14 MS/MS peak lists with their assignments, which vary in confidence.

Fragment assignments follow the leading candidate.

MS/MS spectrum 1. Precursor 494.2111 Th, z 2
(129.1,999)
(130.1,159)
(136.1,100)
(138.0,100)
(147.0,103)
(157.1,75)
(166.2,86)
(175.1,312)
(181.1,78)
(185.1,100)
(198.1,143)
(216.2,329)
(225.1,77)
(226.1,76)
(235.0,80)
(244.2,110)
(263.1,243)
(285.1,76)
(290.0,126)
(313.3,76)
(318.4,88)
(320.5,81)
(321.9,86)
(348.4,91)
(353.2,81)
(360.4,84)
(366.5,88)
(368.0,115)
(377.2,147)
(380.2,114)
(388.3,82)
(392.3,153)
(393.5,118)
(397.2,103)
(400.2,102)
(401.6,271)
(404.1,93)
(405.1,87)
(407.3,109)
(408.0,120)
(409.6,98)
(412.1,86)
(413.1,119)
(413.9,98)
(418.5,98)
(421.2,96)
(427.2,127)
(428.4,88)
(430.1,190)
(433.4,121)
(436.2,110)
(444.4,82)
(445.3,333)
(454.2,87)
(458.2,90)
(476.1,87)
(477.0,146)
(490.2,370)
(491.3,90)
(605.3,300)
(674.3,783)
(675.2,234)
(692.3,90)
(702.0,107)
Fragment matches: 157.1 -> y1-H2O, 175.1 -> y1, 198.1 -> b2-H2O, 216.2 -> b2, 285.1 -> b3-H3PO4, 290.0 -> y2, 377.2 -> y3, 400.2 -> b4-H3PO4, 445.3 -> precursor-H3PO4²⁺, 490.2 -> y4, 491.3 -> y4 iso1, 605.3 -> y5, 674.3 -> y6-H3PO4, 675.2 -> y6-H3PO4 iso1
Likeliest peptide: SKS(ph)DLSDR [85%]; or S(ph)KSDLSDR [15%]
The peaks do not settle the modification site.

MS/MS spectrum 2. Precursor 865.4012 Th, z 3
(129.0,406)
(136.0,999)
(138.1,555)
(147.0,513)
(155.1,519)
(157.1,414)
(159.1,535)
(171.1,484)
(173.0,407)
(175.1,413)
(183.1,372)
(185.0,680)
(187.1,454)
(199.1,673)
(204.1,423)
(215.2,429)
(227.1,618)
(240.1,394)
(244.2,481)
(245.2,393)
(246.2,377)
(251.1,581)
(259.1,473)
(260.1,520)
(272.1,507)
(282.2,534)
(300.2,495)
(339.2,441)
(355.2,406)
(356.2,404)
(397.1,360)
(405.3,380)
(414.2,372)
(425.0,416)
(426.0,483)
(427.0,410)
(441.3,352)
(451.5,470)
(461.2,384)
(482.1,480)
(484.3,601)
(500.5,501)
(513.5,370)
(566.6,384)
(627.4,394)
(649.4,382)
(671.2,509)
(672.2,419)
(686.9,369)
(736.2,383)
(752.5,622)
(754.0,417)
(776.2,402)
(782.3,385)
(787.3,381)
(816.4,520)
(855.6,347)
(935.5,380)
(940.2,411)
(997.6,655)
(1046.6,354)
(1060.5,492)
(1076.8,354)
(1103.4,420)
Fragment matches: none
Likeliest peptide: unknown

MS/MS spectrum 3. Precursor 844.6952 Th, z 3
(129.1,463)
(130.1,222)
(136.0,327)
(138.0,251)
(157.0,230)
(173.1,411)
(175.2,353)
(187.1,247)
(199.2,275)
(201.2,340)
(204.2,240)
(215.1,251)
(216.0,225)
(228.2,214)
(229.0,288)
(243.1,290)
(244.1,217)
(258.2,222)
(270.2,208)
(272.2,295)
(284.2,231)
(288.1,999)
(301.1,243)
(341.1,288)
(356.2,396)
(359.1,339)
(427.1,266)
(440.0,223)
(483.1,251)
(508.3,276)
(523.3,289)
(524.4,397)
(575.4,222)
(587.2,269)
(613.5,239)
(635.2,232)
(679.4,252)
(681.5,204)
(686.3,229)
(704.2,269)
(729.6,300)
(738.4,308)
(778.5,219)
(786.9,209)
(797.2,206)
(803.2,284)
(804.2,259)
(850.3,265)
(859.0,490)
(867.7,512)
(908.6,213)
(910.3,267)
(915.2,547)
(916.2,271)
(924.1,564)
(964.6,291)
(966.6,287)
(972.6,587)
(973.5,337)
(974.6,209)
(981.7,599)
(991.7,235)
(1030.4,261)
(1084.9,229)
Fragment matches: none
Likeliest peptide: no confident match

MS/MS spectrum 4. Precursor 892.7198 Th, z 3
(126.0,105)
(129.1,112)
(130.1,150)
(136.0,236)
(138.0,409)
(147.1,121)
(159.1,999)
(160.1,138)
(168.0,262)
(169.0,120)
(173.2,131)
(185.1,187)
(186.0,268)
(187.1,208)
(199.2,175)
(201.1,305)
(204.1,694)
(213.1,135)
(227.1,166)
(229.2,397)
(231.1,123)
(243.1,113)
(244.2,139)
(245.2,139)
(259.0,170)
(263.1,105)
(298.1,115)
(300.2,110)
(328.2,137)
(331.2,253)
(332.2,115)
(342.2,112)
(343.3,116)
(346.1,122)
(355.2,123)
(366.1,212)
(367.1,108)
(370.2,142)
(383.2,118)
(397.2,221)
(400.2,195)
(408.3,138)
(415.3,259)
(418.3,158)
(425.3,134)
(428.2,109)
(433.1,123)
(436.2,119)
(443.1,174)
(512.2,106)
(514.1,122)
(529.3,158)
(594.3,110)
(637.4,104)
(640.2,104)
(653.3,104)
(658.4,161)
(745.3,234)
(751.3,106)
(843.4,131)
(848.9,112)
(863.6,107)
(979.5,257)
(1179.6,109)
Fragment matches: 129.1 -> y1-H2O, 130.1 -> y1-NH3, 147.1 -> y1, 159.1 -> immonium W, 201.1 -> a2, 229.2 -> b2, 331.2 -> y3, 397.2 -> b3-H2O, 400.2 -> y4-H3PO4, 415.3 -> b3, 512.2 -> b4, 529.3 -> y5-H3PO4, 658.4 -> y6-H3PO4, 843.4 -> y7, 979.5 -> y9-H3PO4, 1179.6 -> y11-H3PO4
Likeliest peptide: DLWPMVSPEDTQSLSFSEES(ph)PSK [75%]; or DLWPMVSPEDTQSLSFS(ph)EESPSK [20%]
The peaks do not settle the modification site.

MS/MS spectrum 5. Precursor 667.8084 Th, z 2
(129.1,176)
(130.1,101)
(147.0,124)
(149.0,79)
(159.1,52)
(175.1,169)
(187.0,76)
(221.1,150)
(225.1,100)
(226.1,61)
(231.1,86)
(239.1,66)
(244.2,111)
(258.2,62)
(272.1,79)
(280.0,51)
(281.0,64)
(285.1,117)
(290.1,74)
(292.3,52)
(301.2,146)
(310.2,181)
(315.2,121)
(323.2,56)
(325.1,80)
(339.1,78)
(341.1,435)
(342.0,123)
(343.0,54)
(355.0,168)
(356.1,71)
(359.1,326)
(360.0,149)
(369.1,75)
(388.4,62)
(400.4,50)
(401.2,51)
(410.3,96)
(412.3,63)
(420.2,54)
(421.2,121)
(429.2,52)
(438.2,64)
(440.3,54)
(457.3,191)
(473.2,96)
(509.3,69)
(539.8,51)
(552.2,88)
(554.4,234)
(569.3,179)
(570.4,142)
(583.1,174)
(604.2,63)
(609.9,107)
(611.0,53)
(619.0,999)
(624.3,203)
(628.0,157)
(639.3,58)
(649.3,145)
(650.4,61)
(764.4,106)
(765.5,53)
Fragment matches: 129.1 -> a1 or y1-H2O, 147.0 -> y1, 244.2 -> b2, 301.2 -> b3, 341.1 -> y3-H2O, 359.1 -> y3, 412.3 -> y7²⁺, 438.2 -> b5-NH3, 619.0 -> precursor-H3PO4²⁺, 639.3 -> y5
Likeliest peptide: RSGPGGPSS(ph)LPDK [60%]; or RSGPGGPS(ph)SLPDK [40%]
The peaks do not settle the modification site.

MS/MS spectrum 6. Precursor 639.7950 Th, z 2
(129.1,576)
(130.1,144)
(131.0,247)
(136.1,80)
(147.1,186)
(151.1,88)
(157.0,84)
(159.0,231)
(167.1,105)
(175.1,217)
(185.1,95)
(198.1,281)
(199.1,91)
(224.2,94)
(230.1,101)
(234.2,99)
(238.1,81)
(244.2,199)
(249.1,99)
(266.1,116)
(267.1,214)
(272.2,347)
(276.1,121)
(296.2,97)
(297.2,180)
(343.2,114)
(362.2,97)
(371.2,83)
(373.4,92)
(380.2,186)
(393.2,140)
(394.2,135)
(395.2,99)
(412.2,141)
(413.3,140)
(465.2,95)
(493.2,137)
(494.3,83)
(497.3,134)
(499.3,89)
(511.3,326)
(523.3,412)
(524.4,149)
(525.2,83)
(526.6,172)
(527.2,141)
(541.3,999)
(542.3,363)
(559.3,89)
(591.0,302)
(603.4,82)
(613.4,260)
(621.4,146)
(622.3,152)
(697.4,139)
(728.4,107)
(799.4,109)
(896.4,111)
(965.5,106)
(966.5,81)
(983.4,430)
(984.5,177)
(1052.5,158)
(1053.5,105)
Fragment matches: 157.0 -> y1-H2O, 175.1 -> y1, 198.1 -> b2-H3PO4, 276.1 -> y2, 296.2 -> b2, 393.2 -> b3, 591.0 -> precursor-H3PO4²⁺, 613.4 -> y5, 728.4 -> y6, 799.4 -> y7, 965.5 -> y9-H2O, 966.5 -> y9-H2O iso1, 983.4 -> y9, 984.5 -> y9 iso1, 1052.5 -> y10-H3PO4, 1053.5 -> y10-H3PO4 iso1
Likeliest peptide: KS(ph)PSADSIHTR [95%]

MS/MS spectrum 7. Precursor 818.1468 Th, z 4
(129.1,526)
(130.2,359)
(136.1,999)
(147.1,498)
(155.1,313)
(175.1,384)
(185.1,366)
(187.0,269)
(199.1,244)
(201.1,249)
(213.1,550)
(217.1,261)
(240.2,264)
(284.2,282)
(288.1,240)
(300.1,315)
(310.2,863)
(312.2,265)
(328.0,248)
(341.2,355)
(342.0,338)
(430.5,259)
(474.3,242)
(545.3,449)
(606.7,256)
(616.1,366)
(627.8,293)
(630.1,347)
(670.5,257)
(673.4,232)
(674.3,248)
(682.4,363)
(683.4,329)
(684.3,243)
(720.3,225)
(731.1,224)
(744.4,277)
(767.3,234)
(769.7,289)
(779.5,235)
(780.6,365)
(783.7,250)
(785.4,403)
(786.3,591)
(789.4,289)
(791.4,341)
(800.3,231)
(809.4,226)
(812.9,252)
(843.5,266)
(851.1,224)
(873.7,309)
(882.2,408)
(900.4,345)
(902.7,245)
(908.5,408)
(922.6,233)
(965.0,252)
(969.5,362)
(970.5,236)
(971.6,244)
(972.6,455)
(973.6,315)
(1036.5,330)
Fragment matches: none
Likeliest peptide: unidentified

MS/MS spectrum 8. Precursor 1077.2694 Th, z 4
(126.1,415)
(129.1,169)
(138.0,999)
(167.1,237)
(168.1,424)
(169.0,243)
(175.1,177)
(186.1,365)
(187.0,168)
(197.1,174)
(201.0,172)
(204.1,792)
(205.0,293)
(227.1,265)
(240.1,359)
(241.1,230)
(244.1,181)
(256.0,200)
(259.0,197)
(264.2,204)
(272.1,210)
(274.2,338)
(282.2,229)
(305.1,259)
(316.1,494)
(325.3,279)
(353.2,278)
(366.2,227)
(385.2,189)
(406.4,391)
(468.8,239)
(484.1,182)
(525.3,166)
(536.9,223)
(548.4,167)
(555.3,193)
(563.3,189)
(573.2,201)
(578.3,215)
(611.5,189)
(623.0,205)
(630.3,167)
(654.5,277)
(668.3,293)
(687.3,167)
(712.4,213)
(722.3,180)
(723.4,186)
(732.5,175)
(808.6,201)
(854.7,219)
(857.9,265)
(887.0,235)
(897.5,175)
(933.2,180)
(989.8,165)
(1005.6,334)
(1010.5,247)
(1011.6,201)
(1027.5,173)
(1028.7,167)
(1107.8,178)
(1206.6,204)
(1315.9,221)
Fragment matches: none
Likeliest peptide: no reliable match

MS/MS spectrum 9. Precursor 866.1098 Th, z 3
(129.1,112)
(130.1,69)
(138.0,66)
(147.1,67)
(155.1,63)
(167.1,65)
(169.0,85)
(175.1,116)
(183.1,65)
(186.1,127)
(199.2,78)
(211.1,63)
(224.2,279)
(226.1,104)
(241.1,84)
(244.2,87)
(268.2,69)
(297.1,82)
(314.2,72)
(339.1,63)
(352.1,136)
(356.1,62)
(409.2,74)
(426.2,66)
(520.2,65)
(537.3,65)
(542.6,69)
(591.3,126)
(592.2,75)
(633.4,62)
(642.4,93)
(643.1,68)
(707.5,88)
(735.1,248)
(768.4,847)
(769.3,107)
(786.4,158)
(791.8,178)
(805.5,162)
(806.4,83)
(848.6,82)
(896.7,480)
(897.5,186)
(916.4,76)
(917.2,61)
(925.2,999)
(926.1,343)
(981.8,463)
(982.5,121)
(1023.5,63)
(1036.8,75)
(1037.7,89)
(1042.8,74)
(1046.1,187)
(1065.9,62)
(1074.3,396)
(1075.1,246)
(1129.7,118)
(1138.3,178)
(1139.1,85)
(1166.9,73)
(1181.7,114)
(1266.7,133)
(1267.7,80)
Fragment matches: 167.1 -> b2-H3PO4, 175.1 -> y1, 224.2 -> b3-H3PO4, 352.1 -> b4-H3PO4, 409.2 -> b5-H3PO4, 537.3 -> b6-H3PO4, 642.4 -> y12²⁺, 707.5 -> b8-H3PO4, 735.1 -> y14²⁺, 791.8 -> y15²⁺, 805.5 -> y8, 806.4 -> y8 iso1, 896.7 -> y17²⁺ or b17²⁺, 925.2 -> y18²⁺, 981.8 -> y19²⁺, 1074.3 -> y21²⁺, 1138.3 -> y22²⁺, 1166.9 -> y23²⁺
Likeliest peptide: S(ph)PGQGQLGPLLGQPQPRPPPQGGPR [99%]

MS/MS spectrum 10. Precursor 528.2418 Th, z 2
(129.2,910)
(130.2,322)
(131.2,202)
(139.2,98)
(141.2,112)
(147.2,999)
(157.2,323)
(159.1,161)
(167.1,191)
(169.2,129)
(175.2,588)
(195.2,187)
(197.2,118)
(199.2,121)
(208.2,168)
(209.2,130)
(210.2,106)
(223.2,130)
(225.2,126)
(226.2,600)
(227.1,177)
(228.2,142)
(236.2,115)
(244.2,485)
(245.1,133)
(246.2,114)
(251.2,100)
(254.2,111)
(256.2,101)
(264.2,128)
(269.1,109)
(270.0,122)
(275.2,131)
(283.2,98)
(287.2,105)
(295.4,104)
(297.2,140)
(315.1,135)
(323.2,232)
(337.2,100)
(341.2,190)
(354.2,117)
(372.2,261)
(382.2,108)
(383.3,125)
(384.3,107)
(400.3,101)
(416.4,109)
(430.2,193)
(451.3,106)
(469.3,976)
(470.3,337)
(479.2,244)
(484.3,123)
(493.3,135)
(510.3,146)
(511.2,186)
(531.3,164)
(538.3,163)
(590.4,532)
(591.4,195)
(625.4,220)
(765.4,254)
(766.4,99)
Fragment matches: 129.2 -> y1-H2O, 147.2 -> y1 or a2, 157.2 -> b2-H2O, 175.2 -> b2, 244.2 -> b3-H2O, 275.2 -> y2, 315.1 -> b4-H2O, 372.2 -> y3, 451.3 -> y4-H2O, 469.3 -> y4, 470.3 -> y4 iso1, 538.3 -> y5-H3PO4, 625.4 -> y6-H3PO4
Likeliest peptide: SSSASS(ph)PPKK [95%]

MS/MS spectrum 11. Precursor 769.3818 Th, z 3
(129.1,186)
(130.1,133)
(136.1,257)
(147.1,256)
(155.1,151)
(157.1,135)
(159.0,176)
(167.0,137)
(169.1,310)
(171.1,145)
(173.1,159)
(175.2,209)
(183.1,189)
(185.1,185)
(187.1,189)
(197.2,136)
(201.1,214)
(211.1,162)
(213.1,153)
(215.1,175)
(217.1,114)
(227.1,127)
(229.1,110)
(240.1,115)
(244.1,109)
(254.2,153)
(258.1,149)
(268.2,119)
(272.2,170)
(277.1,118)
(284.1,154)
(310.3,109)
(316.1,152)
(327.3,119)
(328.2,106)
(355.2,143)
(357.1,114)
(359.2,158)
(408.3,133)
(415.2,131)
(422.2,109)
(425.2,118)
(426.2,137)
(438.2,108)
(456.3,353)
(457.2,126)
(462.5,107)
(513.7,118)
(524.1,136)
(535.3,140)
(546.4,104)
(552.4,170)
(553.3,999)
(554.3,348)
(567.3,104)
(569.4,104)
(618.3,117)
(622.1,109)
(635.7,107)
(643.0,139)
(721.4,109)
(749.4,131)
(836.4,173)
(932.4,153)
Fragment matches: none
Likeliest peptide: unidentified

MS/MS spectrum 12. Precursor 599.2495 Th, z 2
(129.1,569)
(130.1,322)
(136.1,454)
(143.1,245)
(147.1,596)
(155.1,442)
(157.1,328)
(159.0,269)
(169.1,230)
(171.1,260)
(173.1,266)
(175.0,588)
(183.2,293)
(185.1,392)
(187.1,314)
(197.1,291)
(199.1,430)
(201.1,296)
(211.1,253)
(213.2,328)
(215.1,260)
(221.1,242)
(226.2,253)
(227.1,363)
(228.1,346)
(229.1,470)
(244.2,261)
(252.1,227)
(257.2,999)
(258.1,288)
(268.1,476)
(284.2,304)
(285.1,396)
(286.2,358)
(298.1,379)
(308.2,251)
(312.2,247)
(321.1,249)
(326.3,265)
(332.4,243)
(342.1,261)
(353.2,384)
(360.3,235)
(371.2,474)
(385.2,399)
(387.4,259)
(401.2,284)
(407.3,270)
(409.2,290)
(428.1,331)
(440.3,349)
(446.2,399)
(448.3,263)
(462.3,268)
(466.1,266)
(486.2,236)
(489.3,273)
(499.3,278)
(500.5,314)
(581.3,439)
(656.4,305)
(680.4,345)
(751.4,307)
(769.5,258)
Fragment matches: 129.1 -> a1, 157.1 -> y1-H2O, 175.0 -> y1, 226.2 -> b2-H2O, 227.1 -> b2-NH3, 244.2 -> b2 or y2-H3PO4, 342.1 -> y2, 385.2 -> y5²⁺, 489.3 -> y3, 656.4 -> y4, 769.5 -> y5
Likeliest peptide: RSPSIS(ph)FS(ph)R as its M+1 isotope [35%]; or RSPS(ph)IS(ph)FSR as its M+1 isotope [25%]; or RS(ph)PSISFS(ph)R as its M+1 isotope [15%]; or RS(ph)PSIS(ph)FSR as its M+1 isotope [15%]
The peaks do not settle the modification site.

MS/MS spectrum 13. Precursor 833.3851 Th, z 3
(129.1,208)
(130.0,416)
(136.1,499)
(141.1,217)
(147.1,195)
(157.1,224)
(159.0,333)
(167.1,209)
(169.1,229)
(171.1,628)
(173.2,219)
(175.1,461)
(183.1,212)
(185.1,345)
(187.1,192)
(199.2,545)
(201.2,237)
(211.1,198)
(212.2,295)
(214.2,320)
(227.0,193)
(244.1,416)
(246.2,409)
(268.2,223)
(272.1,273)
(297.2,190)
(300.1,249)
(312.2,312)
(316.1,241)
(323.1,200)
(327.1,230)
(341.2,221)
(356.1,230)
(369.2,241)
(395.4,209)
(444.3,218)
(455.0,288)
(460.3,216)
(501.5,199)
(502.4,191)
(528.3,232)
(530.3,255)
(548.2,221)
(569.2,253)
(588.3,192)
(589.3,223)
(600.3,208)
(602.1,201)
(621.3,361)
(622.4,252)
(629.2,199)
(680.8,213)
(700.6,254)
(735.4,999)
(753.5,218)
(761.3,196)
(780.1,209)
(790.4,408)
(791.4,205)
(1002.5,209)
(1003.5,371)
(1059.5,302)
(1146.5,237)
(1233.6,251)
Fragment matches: 157.1 -> y1-H2O, 159.0 -> immonium W, 171.1 -> a2, 175.1 -> y1, 199.2 -> b2, 201.2 -> y3²⁺, 312.2 -> b3, 530.3 -> y4, 790.4 -> y6, 791.4 -> y6 iso1, 1002.5 -> y8, 1059.5 -> y9, 1146.5 -> y10, 1233.6 -> y11
Likeliest peptide: VVLTAGSEGWS(ph)PSSGPDMEELLR as its M+1 isotope [65%]; or VVLT(ph)AGSEGWSPSSGPDMEELLR as its M+1 isotope [15%]; or VVLTAGS(ph)EGWSPSSGPDMEELLR as its M+1 isotope [10%]; or VVLTAGSEGWSPS(ph)SGPDMEELLR as its M+1 isotope [5%]
The peaks do not settle the modification site.

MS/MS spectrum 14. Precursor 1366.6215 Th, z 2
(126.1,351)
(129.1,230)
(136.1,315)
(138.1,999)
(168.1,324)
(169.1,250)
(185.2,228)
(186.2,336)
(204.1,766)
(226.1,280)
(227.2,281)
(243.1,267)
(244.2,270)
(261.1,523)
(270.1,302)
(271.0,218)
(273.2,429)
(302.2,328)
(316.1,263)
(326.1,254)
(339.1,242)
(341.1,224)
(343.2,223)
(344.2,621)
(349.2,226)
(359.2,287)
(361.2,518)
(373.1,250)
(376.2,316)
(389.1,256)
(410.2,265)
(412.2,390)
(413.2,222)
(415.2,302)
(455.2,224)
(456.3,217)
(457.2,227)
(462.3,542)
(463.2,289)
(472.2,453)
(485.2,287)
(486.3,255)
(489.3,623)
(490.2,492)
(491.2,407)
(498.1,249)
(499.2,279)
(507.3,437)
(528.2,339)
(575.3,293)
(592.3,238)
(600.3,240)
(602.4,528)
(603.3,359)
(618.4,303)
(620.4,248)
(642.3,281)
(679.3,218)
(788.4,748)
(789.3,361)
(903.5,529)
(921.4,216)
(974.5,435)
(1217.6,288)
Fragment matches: none
Likeliest peptide: no confident match

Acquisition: Sample from Mus musculus. Run on Orbitrap Fusion Lumos. Fragment masses are of low resolution, good to about 0.5 m/z.